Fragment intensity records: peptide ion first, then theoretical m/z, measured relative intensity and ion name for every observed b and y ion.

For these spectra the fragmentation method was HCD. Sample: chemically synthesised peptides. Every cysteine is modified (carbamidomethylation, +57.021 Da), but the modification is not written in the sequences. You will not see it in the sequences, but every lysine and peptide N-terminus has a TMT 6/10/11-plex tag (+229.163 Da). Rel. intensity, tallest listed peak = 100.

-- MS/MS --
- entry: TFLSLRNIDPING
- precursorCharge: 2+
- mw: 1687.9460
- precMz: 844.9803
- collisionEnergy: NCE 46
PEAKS
190.082,"10"(y2+) 331.218,"71"(b1+) 400.219,"6"(y4+) 474.297,"35"(b6++) 478.286,"76"(b2+)
531.319,"17"(b7++) 591.370,"79"(b3+) 645.374,"29"(b9++) 678.402,"100"(b4+) 791.486,"25"(b5+)
807.464,"6"(b12++) 947.588,"8"(b6+) 1061.630,"10"(b7+)

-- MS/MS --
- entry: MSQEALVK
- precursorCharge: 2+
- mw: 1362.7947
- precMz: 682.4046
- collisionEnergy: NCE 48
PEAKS
361.211,"81"(b1+) 376.276,"85"(y1+) 448.243,"56"(b2+) 475.344,"35"(y2+) 576.301,"52"(b3+)
588.428,"14"(y3+) 659.465,"11"(y4+) 705.344,"100"(b4+) 776.381,"56"(b5+) 788.508,"3"(y5+)
889.465,"12"(b6+)

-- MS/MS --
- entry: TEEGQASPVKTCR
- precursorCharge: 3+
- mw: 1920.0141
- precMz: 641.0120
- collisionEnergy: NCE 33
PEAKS
175.119,"55"(y1+) 331.218,"13"(b1+) 460.260,"25"(b2+) 495.292,"71"(y6++) 538.808,"39"(y7++)
574.326,"28"(y8++) 589.303,"59"(b3+) 646.325,"13"(b4+) 666.866,"100"(y10++) 731.388,"43"(y11++)
743.419,"35"(b10++) 774.383,"46"(b5+) 793.943,"13"(b11++) 795.909,"35"(y12++) 845.420,"32"(b6+)
873.958,"64"(b12++) 932.452,"25"(b7+) 989.576,"34"(y6+)

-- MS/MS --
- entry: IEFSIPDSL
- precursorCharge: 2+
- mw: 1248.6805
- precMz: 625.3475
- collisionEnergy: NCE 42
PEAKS
132.102,"12"(y1+) 219.134,"20"(y2+) 334.161,"3"(y3+) 343.254,"29"(b1+) 431.214,"19"(y4+)
472.297,"68"(b2+) 619.365,"60"(b3+) 706.397,"100"(b4+) 819.481,"9"(b5+) 1031.561,"3"(b7+)

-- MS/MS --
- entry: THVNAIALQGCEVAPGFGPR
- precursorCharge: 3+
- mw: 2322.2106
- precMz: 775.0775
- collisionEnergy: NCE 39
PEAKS
175.119,"2"(y1+) 234.642,"3"(b2++) 272.172,"2"(y2+) 284.176,"7"(b3++) 315.672,"2"(y6++)
329.193,"4"(y3+) 331.218,"3"(b1+) 341.198,"76"(b4++) 376.716,"100"(b5++) 433.258,"19"(b6++)
468.277,"23"(b2+) 468.777,"21"(b7++) 476.262,"1"(y4+) 525.319,"1"(b8++) 533.283,"3"(y5+)
567.345,"11"(b3+) 617.859,"1"(b10++) 630.336,"25"(y6+) 681.388,"11"(b4+) 701.373,"17"(y7+)
752.425,"19"(b5+) 800.441,"13"(y8+) 865.509,"12"(b6+) 929.484,"7"(y9+) 936.546,"12"(b7+)
1049.630,"4"(b8+) 1089.515,"5"(y10+) 1146.536,"19"(y11+) 1274.595,"6"(y12+) 1387.679,"2"(y13+)
1458.716,"2"(y14+)

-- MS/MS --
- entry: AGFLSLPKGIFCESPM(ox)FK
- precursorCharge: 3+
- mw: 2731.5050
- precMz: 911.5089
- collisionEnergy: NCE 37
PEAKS
120.081,"15"(immonium F) 301.207,"43"(b1+) 358.229,"27"(b2+) 376.276,"70"(y1+) 505.297,"61"(b3+)
523.344,"40"(y2+) 618.381,"58"(b4+) 636.908,"43"(b8++) 665.418,"60"(b9++) 705.413,"100"(b5+)
721.960,"53"(b10++) 767.432,"22"(y4+) 795.495,"46"(b11++) 818.497,"72"(b6+) 854.464,"11"(y5+)
875.510,"29"(b12++) 940.031,"40"(b13++) 958.015,"11"(y12++) 983.547,"41"(b14++)

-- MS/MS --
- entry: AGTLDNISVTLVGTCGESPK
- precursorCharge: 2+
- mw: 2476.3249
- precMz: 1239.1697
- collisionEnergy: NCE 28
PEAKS
301.207,"8"(b1+) 376.276,"8"(y1+) 459.276,"5"(b3+) 473.328,"82"(y2+) 560.361,"51"(y3+)
572.361,"18"(b4+) 687.387,"100"(b5+) 746.425,"15"(y5+) 801.430,"23"(b6+) 906.455,"18"(y6+)
914.514,"59"(b7+) 1001.547,"26"(b8+) 1007.503,"13"(y7+) 1064.524,"85"(y8+) 1100.615,"46"(b9+)
1163.593,"31"(y9+) 1201.663,"23"(b10+) 1276.677,"18"(y10+) 1314.747,"31"(b11+) 1377.724,"41"(y11+)
1413.815,"59"(b12+) 1476.793,"13"(y12+) 1563.825,"28"(y13+) 1790.952,"15"(y15+)

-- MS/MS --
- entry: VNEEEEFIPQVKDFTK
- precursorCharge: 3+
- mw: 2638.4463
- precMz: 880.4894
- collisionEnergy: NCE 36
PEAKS
329.239,"28"(b1+) 376.276,"20"(y1+) 443.282,"12"(b2+) 477.323,"12"(y2+) 548.842,"10"(y5++)
572.324,"17"(b3+) 598.376,"11"(y6++) 624.392,"37"(y3+) 662.405,"2"(y7++) 701.367,"21"(b4+)
710.932,"100"(y8++) 739.419,"20"(y4+) 767.474,"9"(y9++) 830.409,"25"(b5+) 841.008,"5"(y10++)
905.529,"4"(y11++) 951.025,"6"(b12++) 959.452,"64"(b6+) 970.051,"4"(y12++) 1008.538,"17"(b13++)
1034.572,"4"(y13++) 1082.072,"2"(b14++) 1096.677,"14"(y5+) 1099.093,"2"(y14++) 1106.520,"64"(b7+)
1132.596,"3"(b15++) 1156.115,"6"(y15++) 1195.745,"7"(y6+) 1219.604,"43"(b8+) 1323.804,"3"(y7+)
1420.856,"43"(y8+) 1444.716,"3"(b10+) 1533.940,"3"(y9+) 1543.784,"2"(b11+)

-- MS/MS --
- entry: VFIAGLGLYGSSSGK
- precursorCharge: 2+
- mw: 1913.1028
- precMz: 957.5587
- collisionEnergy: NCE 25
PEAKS
329.239,"99"(b1+) 376.276,"36"(y1+) 433.297,"28"(y2+) 476.307,"66"(b2+) 520.329,"17"(y3+)
589.391,"100"(b3+) 607.361,"28"(y4+) 660.428,"93"(b4+) 694.393,"25"(y5+) 717.450,"42"(b5+)
751.415,"81"(y6+) 830.534,"74"(b6+) 887.555,"29"(b7+) 914.478,"100"(y7+) 1000.639,"49"(b8+)
1027.562,"18"(y8+) 1084.584,"86"(y9+) 1163.703,"27"(b9+) 1197.668,"21"(y10+) 1254.689,"65"(y11+)
1325.726,"46"(y12+) 1585.879,"10"(y14+)

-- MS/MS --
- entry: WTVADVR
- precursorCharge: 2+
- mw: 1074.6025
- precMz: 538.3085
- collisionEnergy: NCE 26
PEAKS
175.119,"7"(y1+) 274.187,"100"(y2+) 416.250,"2"(b1+) 517.297,"2"(b2+) 616.366,"2"(b3+)
660.367,"1"(y6+) 687.403,"1"(b4+) 802.430,"55"(b5+) 901.498,"1"(b6+)

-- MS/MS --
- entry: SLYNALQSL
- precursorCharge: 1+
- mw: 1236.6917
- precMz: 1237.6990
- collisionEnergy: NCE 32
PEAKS
317.202,"24"(b1+) 347.193,"2"(y3+) 430.286,"40"(b2+) 593.350,"43"(b3+) 707.393,"76"(b4+)
778.430,"100"(b5+) 891.514,"63"(b6+) 1019.572,"41"(b7+) 1106.604,"12"(b8+)